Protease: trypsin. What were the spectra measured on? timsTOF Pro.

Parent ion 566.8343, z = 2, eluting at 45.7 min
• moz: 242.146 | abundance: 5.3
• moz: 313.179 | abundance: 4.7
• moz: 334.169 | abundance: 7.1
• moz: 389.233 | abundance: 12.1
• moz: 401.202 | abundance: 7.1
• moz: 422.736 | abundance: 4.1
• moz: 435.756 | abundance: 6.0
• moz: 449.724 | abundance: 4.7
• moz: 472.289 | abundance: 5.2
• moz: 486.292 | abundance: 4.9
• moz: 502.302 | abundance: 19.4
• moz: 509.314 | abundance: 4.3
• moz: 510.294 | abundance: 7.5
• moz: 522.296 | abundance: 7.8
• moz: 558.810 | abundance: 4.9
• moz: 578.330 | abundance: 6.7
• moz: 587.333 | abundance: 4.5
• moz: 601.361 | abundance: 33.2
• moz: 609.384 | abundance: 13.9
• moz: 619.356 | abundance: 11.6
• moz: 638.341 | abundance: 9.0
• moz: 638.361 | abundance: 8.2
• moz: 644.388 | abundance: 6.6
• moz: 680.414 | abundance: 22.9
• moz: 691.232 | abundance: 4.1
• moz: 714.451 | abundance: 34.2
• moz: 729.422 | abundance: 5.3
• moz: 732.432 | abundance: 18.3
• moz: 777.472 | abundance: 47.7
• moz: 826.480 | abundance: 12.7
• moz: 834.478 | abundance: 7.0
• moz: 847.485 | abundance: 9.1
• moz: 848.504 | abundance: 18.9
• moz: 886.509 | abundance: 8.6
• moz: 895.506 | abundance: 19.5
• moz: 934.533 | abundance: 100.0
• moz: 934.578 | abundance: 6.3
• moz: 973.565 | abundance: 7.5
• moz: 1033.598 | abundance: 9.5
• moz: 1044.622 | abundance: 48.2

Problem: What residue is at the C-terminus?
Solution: That is arginine (R).

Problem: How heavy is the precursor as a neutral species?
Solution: Neutral mass: 1131.654 Da; formula: (m/z − 1.00728) × 2.

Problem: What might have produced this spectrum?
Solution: VVGYIVDLVR
How sure: 99%

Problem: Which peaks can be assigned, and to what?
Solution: y4 = 502.302, y5 +V = 601.361, y6 +I = 714.451, y8 +GY = 934.533, y9 +V = 1033.598